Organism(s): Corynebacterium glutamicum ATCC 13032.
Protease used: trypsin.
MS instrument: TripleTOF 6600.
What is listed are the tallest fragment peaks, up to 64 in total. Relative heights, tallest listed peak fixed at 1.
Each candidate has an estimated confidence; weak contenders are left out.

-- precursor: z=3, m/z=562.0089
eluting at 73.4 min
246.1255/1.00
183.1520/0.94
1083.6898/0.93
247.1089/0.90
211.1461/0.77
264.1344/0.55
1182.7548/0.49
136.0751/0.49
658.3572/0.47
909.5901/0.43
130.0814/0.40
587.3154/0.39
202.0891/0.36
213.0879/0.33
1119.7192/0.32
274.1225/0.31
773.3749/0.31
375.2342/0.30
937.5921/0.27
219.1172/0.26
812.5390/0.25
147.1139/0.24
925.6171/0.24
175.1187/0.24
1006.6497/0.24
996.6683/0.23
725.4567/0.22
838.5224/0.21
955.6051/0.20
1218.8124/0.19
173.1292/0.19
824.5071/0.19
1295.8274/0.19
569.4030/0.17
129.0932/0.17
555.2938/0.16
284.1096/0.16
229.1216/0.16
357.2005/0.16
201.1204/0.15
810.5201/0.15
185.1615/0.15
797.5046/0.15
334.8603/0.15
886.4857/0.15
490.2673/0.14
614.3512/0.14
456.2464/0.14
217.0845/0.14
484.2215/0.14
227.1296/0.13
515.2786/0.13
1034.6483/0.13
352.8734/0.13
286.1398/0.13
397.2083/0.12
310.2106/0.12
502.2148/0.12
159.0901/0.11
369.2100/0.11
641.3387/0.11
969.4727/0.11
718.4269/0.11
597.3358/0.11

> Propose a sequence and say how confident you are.
QYPLVSAISRPLIVK [almost certain, 99%]

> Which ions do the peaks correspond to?
1083.6898 → y(10)
264.1344 → a(2)
1182.7548 → y(11)
136.0751 → Imm-Y
274.1225 → b(2)-H2O
812.5390 → y(7)
147.1139 → y(1)
925.6171 → y(8)
996.6683 → y(9)
1295.8274 → y(12)
569.4030 → y(5)
310.2106 → internal-PLV